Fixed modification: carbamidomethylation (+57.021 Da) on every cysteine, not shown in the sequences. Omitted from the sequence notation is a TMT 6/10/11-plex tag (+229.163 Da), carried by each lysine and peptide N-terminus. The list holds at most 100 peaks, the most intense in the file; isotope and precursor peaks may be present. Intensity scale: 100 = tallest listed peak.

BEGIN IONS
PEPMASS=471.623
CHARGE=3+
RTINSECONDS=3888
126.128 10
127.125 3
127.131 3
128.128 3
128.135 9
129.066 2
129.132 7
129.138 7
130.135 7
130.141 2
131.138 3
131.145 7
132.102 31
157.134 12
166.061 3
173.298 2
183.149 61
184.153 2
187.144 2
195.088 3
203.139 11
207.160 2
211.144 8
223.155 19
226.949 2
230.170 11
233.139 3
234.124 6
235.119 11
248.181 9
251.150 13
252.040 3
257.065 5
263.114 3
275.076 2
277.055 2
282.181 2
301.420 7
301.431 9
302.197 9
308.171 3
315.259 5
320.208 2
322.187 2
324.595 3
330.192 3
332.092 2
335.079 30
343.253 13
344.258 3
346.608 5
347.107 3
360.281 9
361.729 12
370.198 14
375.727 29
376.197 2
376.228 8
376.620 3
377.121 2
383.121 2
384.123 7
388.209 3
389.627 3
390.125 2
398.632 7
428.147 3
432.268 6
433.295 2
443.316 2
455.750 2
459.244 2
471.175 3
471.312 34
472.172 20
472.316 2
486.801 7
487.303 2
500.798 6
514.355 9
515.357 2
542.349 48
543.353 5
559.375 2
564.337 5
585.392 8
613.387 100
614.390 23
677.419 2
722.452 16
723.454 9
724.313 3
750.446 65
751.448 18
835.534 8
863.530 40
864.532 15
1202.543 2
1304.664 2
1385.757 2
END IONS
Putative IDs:
  LQAAHLHPIAI: secure, 99%
Modified residues: only the fixed ones
Molecular formula: C63[13C]4H110N17[15N]O15
Monoisotopic mass: 1411.8503 Da
Cleavages seen: 8 of 10
Protein match: Disks large homolog 4 (Dlg4, Q62108)
Residues: 638-648
Taxon: Mus musculus
Termini: one end was not made by the enzyme
Residues whose order the peaks leave open: Q2-A3, P8-I9
Peak identities: b(4) at 613.387, b(5) at 750.446, int PI-CO at 183.149, b(3) at 542.349, b(6) at 863.530, y(1) at 132.102, b(5)^2+ at 375.727, b(4) 13C at 614.390, int HL-CO at 223.155, b(5) 13C at 751.448, a(5) at 722.452, b(6) 13C at 864.532, int HL at 251.150, b(1) at 343.253, tag ion at 230.170, y(2) at 203.139, int HP at 235.119, reporter at 126.128, a(3) at 514.355, a(5) 13C at 723.454, reporter at 128.135, a(4) at 585.392, b(5)^2+ 13C at 376.228, int PI at 211.144, a(6) at 835.534, reporter at 129.138, reporter at 130.135, reporter at 129.132, reporter at 131.145, b(6)^2+ at 432.268, b(7)^2+ at 500.798, b(3) 13C at 543.353, a(1) at 315.259, reporter at 131.138, reporter at 128.128, reporter at 127.125, b(1) 13C at 344.258, reporter at 127.131, int HLH at 388.209, int PI-CO 13C at 184.153, reporter at 130.141, int PIA at 282.181, a(2) at 443.316, int AHL at 322.187, int AHLH at 459.244, a(3) 13C at 515.357

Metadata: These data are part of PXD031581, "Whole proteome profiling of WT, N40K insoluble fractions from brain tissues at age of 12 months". The analysed material came from Mus musculus. Proteins were cut into peptides with trypsin. Spectra were recorded on Q Exactive HF using HCD fragmentation.